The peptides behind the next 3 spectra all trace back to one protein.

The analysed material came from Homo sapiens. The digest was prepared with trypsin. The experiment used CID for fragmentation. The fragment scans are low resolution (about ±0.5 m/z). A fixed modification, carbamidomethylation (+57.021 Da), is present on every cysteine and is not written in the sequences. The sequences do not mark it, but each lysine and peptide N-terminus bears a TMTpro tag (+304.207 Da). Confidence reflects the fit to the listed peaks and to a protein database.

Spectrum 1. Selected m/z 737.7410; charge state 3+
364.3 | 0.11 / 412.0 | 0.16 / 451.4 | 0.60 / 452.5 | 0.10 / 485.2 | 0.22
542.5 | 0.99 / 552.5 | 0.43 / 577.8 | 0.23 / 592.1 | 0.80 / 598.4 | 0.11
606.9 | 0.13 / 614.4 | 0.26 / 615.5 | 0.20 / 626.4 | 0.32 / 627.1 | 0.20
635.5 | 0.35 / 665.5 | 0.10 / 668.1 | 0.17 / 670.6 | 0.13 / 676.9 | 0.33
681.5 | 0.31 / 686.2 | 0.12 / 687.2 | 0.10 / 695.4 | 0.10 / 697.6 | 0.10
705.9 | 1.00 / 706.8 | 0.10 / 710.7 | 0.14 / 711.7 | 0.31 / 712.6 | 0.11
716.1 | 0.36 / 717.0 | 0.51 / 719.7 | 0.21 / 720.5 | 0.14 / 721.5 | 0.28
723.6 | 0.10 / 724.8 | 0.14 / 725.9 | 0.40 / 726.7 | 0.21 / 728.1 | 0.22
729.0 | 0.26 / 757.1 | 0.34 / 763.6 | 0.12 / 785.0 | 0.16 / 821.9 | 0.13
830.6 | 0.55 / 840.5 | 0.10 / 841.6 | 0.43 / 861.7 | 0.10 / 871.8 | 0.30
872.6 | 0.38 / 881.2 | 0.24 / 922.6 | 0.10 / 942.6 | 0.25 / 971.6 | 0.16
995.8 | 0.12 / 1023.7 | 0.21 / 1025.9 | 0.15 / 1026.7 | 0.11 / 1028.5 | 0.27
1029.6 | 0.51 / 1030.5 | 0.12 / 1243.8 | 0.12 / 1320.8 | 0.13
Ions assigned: {"451.4": "y1", "552.5": "y2", "681.5": "y3", "841.6": "y4", "942.6": "y5", "1029.6": "y6", "1243.8": "y8", "364.3": "b4²⁺", "840.5": "b5", "485.2": "b6²⁺", "542.5": "b7²⁺", "592.1": "b8²⁺", "635.5": "b9²⁺", "686.2": "b10²⁺", "830.6": "b12²⁺", "881.2": "b13²⁺", "757.1": "b11-H2O²⁺", "598.4": "a3", "626.4": "b3 or b9-H2O²⁺", "452.5": "y1+i", "1030.5": "y6+i"}
Plausible peptides: {"AIHTLQDVSTCETK": 0.99}

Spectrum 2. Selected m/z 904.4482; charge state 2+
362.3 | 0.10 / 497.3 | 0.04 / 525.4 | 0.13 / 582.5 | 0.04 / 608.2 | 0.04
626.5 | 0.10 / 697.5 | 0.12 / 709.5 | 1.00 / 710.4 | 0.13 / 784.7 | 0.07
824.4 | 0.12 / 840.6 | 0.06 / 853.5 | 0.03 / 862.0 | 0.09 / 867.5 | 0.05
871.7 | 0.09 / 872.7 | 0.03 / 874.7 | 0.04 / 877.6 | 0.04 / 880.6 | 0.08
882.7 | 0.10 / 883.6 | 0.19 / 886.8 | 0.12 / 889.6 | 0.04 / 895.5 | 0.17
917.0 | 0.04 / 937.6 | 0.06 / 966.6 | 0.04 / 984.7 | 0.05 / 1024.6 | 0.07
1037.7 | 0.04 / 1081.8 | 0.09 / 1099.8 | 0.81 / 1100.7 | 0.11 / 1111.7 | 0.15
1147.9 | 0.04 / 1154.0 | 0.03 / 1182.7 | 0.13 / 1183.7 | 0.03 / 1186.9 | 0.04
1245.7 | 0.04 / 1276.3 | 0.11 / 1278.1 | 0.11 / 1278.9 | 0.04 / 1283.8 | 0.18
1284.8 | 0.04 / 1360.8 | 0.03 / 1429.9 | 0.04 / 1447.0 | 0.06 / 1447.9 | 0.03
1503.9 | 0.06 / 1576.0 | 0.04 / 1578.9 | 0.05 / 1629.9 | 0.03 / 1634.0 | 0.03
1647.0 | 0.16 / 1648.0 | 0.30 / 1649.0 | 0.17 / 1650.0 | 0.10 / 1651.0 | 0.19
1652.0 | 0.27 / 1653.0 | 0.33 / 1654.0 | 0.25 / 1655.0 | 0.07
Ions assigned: {"709.5": "y6", "824.4": "y7", "937.6": "y8", "1024.6": "y9", "1111.7": "y10", "1182.7": "y11", "1283.8": "y12", "362.3": "b1", "525.4": "b2", "626.5": "b3", "697.5": "b4", "871.7": "b6", "984.7": "b7", "1099.8": "b8", "1360.8": "b11", "1634.0": "b13", "853.5": "b6-H2O", "966.6": "b7-H2O", "1081.8": "b8-H2O", "497.3": "a2", "1245.7": "a10", "895.5": "precursor-H2O²⁺", "710.4": "y6+i", "872.7": "b6+i", "1100.7": "b8+i", "1183.7": "y11+i", "1284.8": "y12+i"}
Plausible peptides: {"GYTASSLDSSSSWR": 0.99}

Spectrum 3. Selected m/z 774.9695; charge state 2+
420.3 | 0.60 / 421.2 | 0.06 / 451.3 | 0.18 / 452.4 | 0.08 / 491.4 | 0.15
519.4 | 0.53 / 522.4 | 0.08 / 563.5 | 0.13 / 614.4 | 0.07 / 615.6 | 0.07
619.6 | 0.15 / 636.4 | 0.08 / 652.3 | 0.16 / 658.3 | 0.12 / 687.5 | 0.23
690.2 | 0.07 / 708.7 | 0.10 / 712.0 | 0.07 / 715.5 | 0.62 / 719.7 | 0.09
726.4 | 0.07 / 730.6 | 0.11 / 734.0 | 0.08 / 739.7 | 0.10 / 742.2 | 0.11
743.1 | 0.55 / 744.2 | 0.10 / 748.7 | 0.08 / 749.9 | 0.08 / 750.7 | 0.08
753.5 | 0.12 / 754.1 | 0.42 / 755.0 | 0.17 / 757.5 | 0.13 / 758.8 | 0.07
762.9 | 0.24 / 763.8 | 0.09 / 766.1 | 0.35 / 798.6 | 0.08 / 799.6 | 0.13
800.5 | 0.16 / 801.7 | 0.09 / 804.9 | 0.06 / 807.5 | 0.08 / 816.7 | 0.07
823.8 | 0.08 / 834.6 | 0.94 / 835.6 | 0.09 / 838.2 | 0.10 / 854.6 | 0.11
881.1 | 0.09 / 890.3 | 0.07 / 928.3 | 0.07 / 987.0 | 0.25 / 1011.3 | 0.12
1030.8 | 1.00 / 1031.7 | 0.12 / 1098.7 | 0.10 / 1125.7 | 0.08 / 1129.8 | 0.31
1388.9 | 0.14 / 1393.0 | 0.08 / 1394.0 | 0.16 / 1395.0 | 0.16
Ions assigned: {"451.3": "y1", "522.4": "y2", "636.4": "y3", "834.6": "y5", "1030.8": "y7", "1129.8": "y8", "420.3": "b1", "519.4": "b2", "715.5": "b4", "1098.7": "b8", "816.7": "y5-H2O", "491.4": "a2", "766.1": "precursor-H2O²⁺", "421.2": "b1+i", "835.6": "y5+i", "1031.7": "y7+i"}
Plausible peptides: {"DVPVPTNAK": 0.99}

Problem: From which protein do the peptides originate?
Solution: Protein TASOR 2 (TASOR2, Q5VWN6).